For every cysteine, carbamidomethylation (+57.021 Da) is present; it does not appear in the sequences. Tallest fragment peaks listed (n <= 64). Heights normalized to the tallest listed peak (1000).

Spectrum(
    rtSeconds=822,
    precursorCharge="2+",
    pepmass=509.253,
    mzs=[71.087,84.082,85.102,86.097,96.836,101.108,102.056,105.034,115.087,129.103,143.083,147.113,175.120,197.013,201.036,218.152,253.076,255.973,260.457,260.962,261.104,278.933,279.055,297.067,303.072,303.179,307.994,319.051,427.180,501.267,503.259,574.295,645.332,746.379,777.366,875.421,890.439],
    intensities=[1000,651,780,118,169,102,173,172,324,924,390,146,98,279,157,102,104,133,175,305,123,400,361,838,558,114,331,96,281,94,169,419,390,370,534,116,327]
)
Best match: AAETAAAEQR
Posterior probability: 99%
Mods: none; Share of listed intensity explained: 22%; Bond coverage: 7 of 9
Peak identities: y1 175.120, y2 303.179, y4 503.259, y5 574.295, y6 645.332, y7 746.379, y8 875.421, b2 143.083, a2 115.087, E immonium 102.056

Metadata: Peptides were generated by digestion with trypsin. MS instrument: Q Exactive.